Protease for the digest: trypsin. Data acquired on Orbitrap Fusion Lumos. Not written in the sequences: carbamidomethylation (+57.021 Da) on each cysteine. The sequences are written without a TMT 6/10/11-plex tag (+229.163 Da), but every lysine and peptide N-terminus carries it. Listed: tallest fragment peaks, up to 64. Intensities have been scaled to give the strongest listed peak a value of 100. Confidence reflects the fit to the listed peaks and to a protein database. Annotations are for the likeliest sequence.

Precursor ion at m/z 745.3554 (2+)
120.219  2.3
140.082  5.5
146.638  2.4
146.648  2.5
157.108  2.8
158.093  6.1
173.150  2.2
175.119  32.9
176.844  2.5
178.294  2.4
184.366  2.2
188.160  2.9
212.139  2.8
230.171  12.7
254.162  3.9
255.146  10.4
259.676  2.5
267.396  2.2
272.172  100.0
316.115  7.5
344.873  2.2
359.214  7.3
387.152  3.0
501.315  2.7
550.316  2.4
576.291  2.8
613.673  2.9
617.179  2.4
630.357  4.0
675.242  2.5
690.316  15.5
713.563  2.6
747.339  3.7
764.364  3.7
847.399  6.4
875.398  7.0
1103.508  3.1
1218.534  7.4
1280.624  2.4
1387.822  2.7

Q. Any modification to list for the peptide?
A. No reportable modification.

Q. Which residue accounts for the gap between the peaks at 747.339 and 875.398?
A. The distance between the peaks is 128.059, which fits the residue mass of glutamine (Q), 128.059.

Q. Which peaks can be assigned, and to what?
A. 175.119 [y1]; 272.172 [y2]; 359.214 [b1]; 690.316 [b4]; 747.339 [b5]; 875.398 [b6]; 1103.508 [b8]; 1218.534 [b9]; 157.108 [y1-H2O]; 158.093 [y1-NH3]; 254.162 [y2-H2O]; 255.146 [y2-NH3]; 847.399 [a6]; 230.171 [intact tag]

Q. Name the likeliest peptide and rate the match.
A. ESEDGQIDDPR
Conf.: 99%

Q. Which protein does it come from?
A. Junctional cadherin 5-associated protein (Jcad, Q5DTX6), residues 654 to 664.

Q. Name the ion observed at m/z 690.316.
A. The ion observed at m/z 690.316 is b4. It represents the first 4 residues (ESED), charge 1+.

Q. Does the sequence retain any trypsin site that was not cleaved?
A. Missed cleavages: none.

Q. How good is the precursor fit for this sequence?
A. The theoretical value, m/z 745.3520, yields a relative error of +4.5 ppm.